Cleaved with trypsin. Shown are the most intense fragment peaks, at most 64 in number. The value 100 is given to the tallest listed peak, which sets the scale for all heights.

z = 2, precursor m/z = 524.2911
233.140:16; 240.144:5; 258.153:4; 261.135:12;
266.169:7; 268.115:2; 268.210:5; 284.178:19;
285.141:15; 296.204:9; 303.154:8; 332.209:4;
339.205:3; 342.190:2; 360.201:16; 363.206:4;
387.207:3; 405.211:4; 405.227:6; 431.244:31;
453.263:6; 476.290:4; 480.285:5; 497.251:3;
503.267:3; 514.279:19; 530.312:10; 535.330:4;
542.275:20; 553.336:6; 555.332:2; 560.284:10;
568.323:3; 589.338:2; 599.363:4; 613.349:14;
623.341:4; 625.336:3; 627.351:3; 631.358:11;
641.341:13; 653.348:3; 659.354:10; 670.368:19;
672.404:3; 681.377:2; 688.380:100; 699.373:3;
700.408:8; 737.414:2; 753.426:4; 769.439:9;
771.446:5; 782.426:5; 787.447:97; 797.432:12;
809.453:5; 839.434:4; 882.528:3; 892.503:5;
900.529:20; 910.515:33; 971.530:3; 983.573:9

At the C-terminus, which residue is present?
Residue: lysine (K).

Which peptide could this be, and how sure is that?
M(ox)LVGTVFHK
Probability correct: 99%
Other possibilities: n/a

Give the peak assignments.
431.244 = y3 +FHK, 530.312 = y4 +V, 631.358 = y5 +T, 688.380 = y6 +G, 787.447 = y7 +V, 900.529 = y8 +L, 360.201 = b3 +M(ox)LV, 613.349 = y5-H2O, 670.368 = y6-H2O, 769.439 = y7-H2O, 882.528 = y8-H2O, 342.190 = b3-H2O, 553.336 = b6-CH4SO, 700.408 = b7-CH4SO